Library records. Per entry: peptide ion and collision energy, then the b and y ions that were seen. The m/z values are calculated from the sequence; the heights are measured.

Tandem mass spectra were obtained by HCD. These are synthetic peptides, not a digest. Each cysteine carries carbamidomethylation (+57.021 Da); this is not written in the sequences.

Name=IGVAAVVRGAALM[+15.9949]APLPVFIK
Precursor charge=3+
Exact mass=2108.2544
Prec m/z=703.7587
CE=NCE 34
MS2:
147.113  27 y1
171.113  54 b2
260.197  24 y2
270.181  41 b3
302.197  2 y5²⁺
341.218  12 b4
407.265  60 y3
412.255  12 b5
412.261  12 b9²⁺
447.780  4 b10²⁺
483.298  8 b11²⁺
506.334  4 y4
511.324  3 b6
539.840  4 b12²⁺
603.386  100 y5
613.358  3 b13²⁺
697.403  4 b15²⁺
750.442  5 y14²⁺
766.493  4 b8
799.976  12 y15²⁺
813.523  80 y7
823.515  2 b9
849.510  21 y16²⁺
884.560  35 y8
885.029  41 y17²⁺
894.552  13 b10
920.547  50 y18²⁺
925.540  1 b19²⁺
965.589  39 b11
970.082  7 y19²⁺
998.592  29 y20²⁺
1031.596  12 y9
1078.673  19 b12
1144.680  2 y10
1215.717  2 y11
1225.708  2 b13
1296.746  5 b14
1343.776  1 y13
1393.798  7 b15
1506.882  1 b16

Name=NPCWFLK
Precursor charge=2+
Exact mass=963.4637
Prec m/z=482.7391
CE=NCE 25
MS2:
147.113  19 y1
212.103  3 b2
260.197  8 y2
372.134  2 b3
377.191  5 y5²⁺
407.265  7 y3
425.718  100 y6²⁺
558.213  1 b4
593.345  10 y4
705.281  2 b5
753.375  15 y5
818.365  3 b6
850.428  9 y6

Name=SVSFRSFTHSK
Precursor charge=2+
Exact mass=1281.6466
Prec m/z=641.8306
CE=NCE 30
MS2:
147.113  36 y1
187.108  20 b2
234.145  100 y2
371.204  26 y3
472.251  7 y4
505.264  5 y8²⁺
525.262  55 b9²⁺
548.780  41 y9²⁺
568.778  91 b10²⁺
577.309  24 b5
598.315  7 y10²⁺
706.352  8 y6
811.410  17 b7
862.453  6 y7
912.457  84 b8
1049.516  87 b9
1096.553  29 y9
1136.548  9 b10

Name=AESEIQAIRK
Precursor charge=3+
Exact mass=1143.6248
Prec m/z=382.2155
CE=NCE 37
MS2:
147.113  8 y1
201.087  27 b2
208.653  1 y3²⁺
244.171  2 y4²⁺
288.119  4 b3
303.214  19 y2
308.200  4 y5²⁺
364.742  5 y6²⁺
416.298  21 y3
417.162  2 b4
487.335  70 y4
615.394  100 y5
728.478  42 y6
857.520  7 y7
944.552  1 y8

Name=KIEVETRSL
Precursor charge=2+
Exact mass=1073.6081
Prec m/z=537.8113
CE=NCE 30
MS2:
132.102  4 y1
219.134  2 y2
242.186  20 b2
303.166  1 y5²⁺
352.701  1 y6²⁺
371.229  11 b3
375.235  2 y3
417.222  1 y7²⁺
428.748  7 b7²⁺
470.297  5 b4
472.264  5 b8²⁺
473.764  2 y8²⁺
476.283  24 y4
599.340  4 b5
605.325  23 y5
700.388  1 b6
704.394  30 y6
833.436  100 y7
946.520  48 y8

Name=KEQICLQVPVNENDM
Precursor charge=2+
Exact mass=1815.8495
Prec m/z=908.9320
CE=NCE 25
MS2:
150.058  1 y1
258.145  1 b2
265.085  3 y2
379.128  6 y3
386.203  2 b3
499.287  6 b4
508.171  2 y4
548.795  1 b9²⁺
622.214  10 y5
659.318  5 b5
719.872  6 b12²⁺
721.282  1 y6
772.402  9 b6
776.893  1 b13²⁺
818.335  92 y7
834.406  4 b14²⁺
900.461  21 b7
917.403  11 y8
999.529  100 b8
1045.462  2 y9
1096.582  1 b9
1158.546  1 y10
1195.650  13 b10
1309.693  3 b11
1438.736  2 b12

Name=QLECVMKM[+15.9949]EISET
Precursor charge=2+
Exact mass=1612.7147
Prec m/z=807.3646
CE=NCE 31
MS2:
120.066  38 y1
242.150  90 b2
336.140  54 y3
371.193  87 b3
531.223  17 b4
583.256  100 b9²⁺
630.292  70 b5
683.314  18 b11²⁺
761.332  21 b6
853.397  51 y7
984.438  49 y8
1036.462  14 b8
1083.506  19 y9
1165.505  55 b9
1243.537  59 y10
1278.589  39 b10
1372.579  15 y11

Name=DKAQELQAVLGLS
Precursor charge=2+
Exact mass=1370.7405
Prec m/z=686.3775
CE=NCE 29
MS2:
106.050  8 y1
219.134  71 y2
244.129  9 b2
276.155  28 y3
315.166  5 b3
389.239  55 y4
407.209  18 b7²⁺
442.727  66 b8²⁺
443.225  32 b4
488.308  7 y5
492.261  49 b9²⁺
548.803  19 b10²⁺
559.345  5 y6
572.267  14 b5
577.314  39 b11²⁺
633.856  5 b12²⁺
685.352  21 b6
687.404  6 y7
800.488  1 y8
813.410  25 b7
884.447  59 b8
983.516  91 b9
1096.600  43 b10
1153.621  100 b11
1266.705  1 b12

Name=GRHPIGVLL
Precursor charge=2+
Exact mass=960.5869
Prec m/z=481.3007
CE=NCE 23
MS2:
132.102  5 y1
214.130  2 b2
245.186  33 y2
281.166  2 b5²⁺
309.677  7 b6²⁺
344.254  1 y3
351.189  9 b3
359.211  67 b7²⁺
401.276  2 y4
415.753  100 b8²⁺
448.242  1 b4
514.360  1 y5
561.326  14 b5
611.413  6 y6
618.347  7 b6
717.415  61 b7
748.472  2 y7
830.500  11 b8

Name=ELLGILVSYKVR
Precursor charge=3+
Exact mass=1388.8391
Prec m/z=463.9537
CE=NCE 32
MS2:
175.119  9 y1
201.645  1 y3²⁺
243.134  12 b2
274.187  5 y2
283.176  1 y4²⁺
326.692  14 y5²⁺
376.227  22 y6²⁺
402.282  9 y3
413.239  1 b4
432.769  45 y7²⁺
489.311  11 y8²⁺
517.821  49 y9²⁺
526.324  1 b5
565.346  18 y4
574.364  13 y10²⁺
630.906  1 y11²⁺
652.378  100 y5
751.446  66 y6
864.530  38 y7
977.614  1 y8
1034.636  5 y9

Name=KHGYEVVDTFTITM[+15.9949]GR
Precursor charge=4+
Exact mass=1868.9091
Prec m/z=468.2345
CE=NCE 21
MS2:
175.119  1 y1
232.140  3 y2
240.615  14 y4²⁺
297.157  9 y5²⁺
308.148  3 b5²⁺
347.681  8 y6²⁺
357.682  10 b6²⁺
379.176  20 y3
407.216  3 b7²⁺
421.215  6 y7²⁺
426.544  3 b11³⁺
464.238  42 b12³⁺
464.730  12 b8²⁺
480.223  100 y4
515.254  38 b9²⁺
588.788  22 b10²⁺
593.308  36 y5
615.289  3 b5
639.312  43 b11²⁺
694.355  27 y6
714.357  7 b6
813.425  3 b7
928.452  6 b8
1029.500  6 b9

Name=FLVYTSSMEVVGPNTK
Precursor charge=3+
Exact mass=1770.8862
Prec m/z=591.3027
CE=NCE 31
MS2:
147.113  37 y1
248.160  8 y2
261.160  100 b2
360.228  28 b3
459.256  22 y4
516.278  61 y5
523.292  8 b4
615.346  37 y6
624.339  14 b5
714.414  28 y7
843.457  18 y8
929.444  11 b8
974.498  8 y9
1058.486  19 b9
1249.609  8 y12

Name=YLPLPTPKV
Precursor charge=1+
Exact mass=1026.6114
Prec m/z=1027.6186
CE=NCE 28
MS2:
277.155  9 b2
343.234  48 y3
374.207  17 b3
487.292  10 b4
541.334  84 y5
685.392  12 b6
751.471  100 y7